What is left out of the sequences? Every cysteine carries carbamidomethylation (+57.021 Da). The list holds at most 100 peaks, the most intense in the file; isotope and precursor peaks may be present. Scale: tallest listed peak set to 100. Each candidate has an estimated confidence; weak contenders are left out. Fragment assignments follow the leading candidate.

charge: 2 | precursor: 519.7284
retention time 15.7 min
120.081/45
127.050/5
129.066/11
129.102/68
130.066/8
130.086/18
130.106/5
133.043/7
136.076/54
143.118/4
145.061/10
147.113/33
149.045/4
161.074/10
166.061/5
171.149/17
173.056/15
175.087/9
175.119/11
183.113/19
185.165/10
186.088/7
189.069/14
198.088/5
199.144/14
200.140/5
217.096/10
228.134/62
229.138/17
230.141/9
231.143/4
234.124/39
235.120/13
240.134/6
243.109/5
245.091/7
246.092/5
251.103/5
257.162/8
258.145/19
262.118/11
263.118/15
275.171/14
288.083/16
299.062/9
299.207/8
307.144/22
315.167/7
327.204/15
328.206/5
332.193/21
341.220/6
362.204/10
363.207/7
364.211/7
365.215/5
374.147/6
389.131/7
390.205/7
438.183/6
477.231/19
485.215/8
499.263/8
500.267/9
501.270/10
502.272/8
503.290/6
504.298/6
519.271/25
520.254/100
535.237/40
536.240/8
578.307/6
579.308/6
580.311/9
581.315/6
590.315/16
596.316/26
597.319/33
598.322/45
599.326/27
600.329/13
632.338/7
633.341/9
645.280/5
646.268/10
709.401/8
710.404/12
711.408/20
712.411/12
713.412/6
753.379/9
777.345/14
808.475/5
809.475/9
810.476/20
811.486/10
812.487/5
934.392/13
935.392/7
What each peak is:
y1+ +K	147.113
y2+ +C	307.144
y3+ +M	438.183
y4+ +P	535.237
y6+ +NQ	777.345
b2+ +NF	262.118
y1-H2O+	129.102
y1-NH3+	130.086
y5-NH3+	646.268
b2-NH3+	245.091
a2+	234.124
F immonium	120.081
C(cam) immonium	133.043
y1-H2O+ 13C	130.106
y4+ 13C	536.240
Peptide matches: {"NFNQPMCK": "99%"}
Precursor mass error: -0.0 ppm
Matched intensity: 23%
Bond coverage: 5 of 7
Protein match: Succinyl-CoA:3-ketoacid-coenzyme A transferase (OXCT1, Q5F3M8)
Position in protein: 229-236
Taxon: Gallus gallus
Precursor neutral mass: 1037.442 Da
Probably co-isolated: GAVVLPHGTGK, charge 2, m/z 518.30; its peaks: b2+ 129.066, b3+ 228.134, b4+ 327.204, y4+ 362.204, y5+ 499.263, y6+ 596.316, y7+ 709.401

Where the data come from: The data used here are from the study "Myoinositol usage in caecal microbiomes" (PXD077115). This sample is of Gallus gallus origin. Experimental condition: material: enrichment culture cell pellet from caecal digesta; treatment: 13C-labelled myo-inositol, 1 mM; dose: 1 mM; time: 8 hour incubation; medium: anaerobic minimal medium, 39 °C. Digestion was done with trypsin. Instrument: Q Exactive HF; fragmentation: HCD.